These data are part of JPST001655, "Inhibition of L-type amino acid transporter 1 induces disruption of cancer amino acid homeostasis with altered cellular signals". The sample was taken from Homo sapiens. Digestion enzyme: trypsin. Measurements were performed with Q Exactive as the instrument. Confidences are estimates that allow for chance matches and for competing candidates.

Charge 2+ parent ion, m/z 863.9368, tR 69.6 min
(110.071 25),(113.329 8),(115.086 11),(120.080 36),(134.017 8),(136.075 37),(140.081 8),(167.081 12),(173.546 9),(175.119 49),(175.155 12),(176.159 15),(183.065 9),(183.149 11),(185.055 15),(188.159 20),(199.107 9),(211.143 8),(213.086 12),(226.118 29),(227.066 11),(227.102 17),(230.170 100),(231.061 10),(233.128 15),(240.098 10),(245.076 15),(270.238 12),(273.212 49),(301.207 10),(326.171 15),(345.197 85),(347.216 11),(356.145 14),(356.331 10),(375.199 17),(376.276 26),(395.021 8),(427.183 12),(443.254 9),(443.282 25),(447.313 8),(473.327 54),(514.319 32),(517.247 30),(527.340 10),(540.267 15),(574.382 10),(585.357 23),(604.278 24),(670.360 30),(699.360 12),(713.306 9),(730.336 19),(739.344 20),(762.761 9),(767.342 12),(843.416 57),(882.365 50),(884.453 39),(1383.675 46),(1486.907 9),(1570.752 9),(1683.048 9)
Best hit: [TMT6plex]-DPIDVDLPEEAER - firm, 99%
PTMs: a TMT 6/10/11-plex tag on the N-terminus | Elemental formula: C71[13C]4H120N17[15N]O28 | Calculated monoisotopic mass: 1725.8624 Da | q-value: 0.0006 | Protein's organism: Homo sapiens | Order not shown by the fragments: P2-D4, V5-D6, P8-E10, A11-E12
Fragment matches: y1 at 175.119 | tag ion at 230.170 | PID internal at 326.171 | b1 at 345.197 | PEE internal at 356.145 | y3 at 375.199 | PEEA internal at 427.183 | a3 at 527.340 | PIDVD internal at 540.267 | b4 at 670.360 | y6-NH3 at 713.306 | y6 at 730.336 | y7 at 843.416 | b6 at 884.453